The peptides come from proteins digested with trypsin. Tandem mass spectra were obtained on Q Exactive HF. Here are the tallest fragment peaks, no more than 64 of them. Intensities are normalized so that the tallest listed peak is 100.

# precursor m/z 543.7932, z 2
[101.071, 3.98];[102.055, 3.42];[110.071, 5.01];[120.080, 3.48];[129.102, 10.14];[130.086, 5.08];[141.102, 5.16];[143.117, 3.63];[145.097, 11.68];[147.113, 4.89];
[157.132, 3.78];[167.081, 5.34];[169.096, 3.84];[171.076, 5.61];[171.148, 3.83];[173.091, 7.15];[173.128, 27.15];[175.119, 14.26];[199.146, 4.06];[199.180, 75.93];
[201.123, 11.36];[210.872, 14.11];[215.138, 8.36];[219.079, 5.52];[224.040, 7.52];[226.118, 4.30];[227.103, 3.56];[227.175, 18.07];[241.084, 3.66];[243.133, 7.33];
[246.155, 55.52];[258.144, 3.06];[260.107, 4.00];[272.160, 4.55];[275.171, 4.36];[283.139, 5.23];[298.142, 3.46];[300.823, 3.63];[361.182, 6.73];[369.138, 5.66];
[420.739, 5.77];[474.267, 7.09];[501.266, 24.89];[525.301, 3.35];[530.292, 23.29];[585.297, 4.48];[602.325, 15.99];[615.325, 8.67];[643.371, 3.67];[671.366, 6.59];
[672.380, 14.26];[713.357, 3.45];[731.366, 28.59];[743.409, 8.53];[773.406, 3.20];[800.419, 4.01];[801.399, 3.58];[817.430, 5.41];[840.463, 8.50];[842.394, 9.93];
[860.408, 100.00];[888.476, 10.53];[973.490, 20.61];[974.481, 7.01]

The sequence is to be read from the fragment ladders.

Precursor m/z = 543.7932, charge = 2+, neutral mass = 1085.572 Da.

y ladder as read from the C-terminus, with water plus a proton (19.018) as the base:
y1 175.119: +156.101 = R
y2 246.155: +71.036 = A
y3 361.182: +115.027 = D
y4 474.267: +113.085 = L/I
y5 602.325: +128.058 = Q
y6 731.366: +129.041 = E
y7 860.408: +129.042 = E
y8 973.490: +113.082 = L/I
The whole peptide (MH+) lies 113.09 above the last y ion, matching L/I

With a calculated mass of 1085.572 Da, IIEEQLDAR is the matched peptide. Telling L from I takes more than these masses.

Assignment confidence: confident
Fragment ions: 860.408 = y7, 199.180 = a2, 246.155 = y2, 731.366 = y6, 973.490 = y8, 227.175 = b2, 602.325 = y5, 175.119 = y1, 842.394 = y7-H2O, 215.138 = int(IE-CO), 243.133 = int(IE), 474.267 = y4, 361.182 = y3, 585.297 = y5-NH3, 101.071 = immonium Q, 713.357 = y6-H2O, 102.055 = immonium E